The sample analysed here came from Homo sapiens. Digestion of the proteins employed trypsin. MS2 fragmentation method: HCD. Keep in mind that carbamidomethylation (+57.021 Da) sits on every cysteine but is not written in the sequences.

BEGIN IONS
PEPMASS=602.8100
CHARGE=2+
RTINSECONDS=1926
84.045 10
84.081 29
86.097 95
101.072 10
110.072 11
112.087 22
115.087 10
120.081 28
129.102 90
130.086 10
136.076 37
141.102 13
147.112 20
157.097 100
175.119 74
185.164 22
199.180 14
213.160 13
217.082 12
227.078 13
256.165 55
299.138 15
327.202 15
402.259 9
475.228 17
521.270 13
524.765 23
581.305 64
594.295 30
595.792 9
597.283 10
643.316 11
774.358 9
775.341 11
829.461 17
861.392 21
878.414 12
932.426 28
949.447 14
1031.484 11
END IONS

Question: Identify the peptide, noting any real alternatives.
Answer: {"[Carbamyl]-LVASMEEARR": "99%"}

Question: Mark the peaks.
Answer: 84.05 is immonium E-18; 86.10 is immonium L/I; 112.09 is immonium R-17; 129.10 is a1; 157.10 is b1; 175.12 is y1; 256.17 is b2; 327.20 is b3; 402.26 is y3; 475.23 is y8^2; 524.77 is y9^2; 594.30 is p-17^2; 643.32 is y5-17; 774.36 is y6-17; 861.39 is y7-17; 878.41 is y7; 932.43 is y8-17; 949.45 is y8; 1031.48 is y9-17

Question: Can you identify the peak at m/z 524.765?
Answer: The peak at m/z 524.765 comes from y9^2, that is, the last 9 residues (VASMEEARR), charge 2+.